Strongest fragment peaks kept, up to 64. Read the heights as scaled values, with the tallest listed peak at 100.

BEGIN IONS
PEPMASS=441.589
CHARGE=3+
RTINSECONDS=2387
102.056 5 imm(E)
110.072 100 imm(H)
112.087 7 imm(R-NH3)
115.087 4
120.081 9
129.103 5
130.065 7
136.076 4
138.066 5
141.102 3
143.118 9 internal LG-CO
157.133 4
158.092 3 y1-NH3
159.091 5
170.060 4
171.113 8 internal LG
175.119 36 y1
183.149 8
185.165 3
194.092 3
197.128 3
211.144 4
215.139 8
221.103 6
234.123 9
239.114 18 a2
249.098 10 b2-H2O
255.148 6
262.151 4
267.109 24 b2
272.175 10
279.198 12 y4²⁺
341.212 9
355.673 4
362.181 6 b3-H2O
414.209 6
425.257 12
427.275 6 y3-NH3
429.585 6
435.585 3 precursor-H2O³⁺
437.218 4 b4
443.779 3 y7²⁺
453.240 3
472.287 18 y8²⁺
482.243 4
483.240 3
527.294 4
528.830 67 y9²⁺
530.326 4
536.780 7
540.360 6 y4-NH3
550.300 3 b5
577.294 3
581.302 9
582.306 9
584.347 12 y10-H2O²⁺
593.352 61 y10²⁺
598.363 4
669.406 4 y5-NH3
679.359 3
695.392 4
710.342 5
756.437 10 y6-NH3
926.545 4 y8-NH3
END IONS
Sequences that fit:
* HELGLSELLRR (99%)
Mods: none | Elemental formula: C57H99N19O17 | Calculated monoisotopic mass: 1321.7466 Da | Explained intensity: 67% | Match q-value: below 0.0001 | Organism: Frankia alni | Neutral mass: 1321.745 Da | Order not fixed by the main ion series: S6-E7, L8-R10

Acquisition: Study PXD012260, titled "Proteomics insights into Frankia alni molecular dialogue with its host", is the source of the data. The sample derives from Frankia alni ACN14a. Experimental condition: strain: ACN14a. The proteins had been digested by trypsin. What were the spectra measured on? Q Exactive.